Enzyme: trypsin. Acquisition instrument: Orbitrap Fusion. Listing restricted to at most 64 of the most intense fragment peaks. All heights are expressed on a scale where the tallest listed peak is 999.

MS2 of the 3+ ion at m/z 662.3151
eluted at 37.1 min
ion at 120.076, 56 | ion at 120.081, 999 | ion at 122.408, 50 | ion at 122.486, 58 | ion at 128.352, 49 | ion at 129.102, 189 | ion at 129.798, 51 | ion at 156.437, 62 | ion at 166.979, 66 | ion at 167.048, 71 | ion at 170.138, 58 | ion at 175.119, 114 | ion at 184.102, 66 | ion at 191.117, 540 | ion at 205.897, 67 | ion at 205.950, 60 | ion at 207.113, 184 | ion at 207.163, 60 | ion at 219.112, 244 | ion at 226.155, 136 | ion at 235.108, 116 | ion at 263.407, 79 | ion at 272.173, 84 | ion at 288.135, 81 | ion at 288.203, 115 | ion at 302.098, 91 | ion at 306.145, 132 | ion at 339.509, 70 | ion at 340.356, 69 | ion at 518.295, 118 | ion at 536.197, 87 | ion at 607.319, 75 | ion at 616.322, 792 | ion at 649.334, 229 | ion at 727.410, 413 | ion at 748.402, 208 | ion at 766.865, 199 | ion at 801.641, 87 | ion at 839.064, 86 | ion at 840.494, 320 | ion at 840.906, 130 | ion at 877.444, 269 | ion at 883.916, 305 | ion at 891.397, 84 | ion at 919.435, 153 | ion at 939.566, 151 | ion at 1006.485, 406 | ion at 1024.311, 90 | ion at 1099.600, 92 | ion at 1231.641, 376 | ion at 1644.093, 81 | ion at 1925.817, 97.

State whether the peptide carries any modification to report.
Negative.

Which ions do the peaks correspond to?
175.12 [y1], 518.30 [y4], 649.33 [y5], 748.40 [y6], 877.44 [y7], 1006.49 [y8], 1231.64 [y10], 616.32 [y10++], 766.87 [y13++], 883.92 [y15++], 919.44 [y16++], 219.11 [b2], 306.15 [b3], 607.32 [y10-H2O++], 288.14 [b3-H2O], 191.12 [a2], 207.11 [internal SF-CO], 226.16 [internal PK], 235.11 [internal SF], 302.10 [internal GED], 120.08 [imm. F]

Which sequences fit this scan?
FASFGEDPKEEVMTLER
Chance of being right: 99%

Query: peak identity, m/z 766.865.
m/z 766.865 is due to y13++, that is, the last 13 residues (GEDPKEEVMTLER), charge 2+.

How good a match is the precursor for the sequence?
With a calculated m/z of 662.3155, the error comes to -0.7 ppm.

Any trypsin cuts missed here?
Yes, 1; the enzyme did not cut after K9.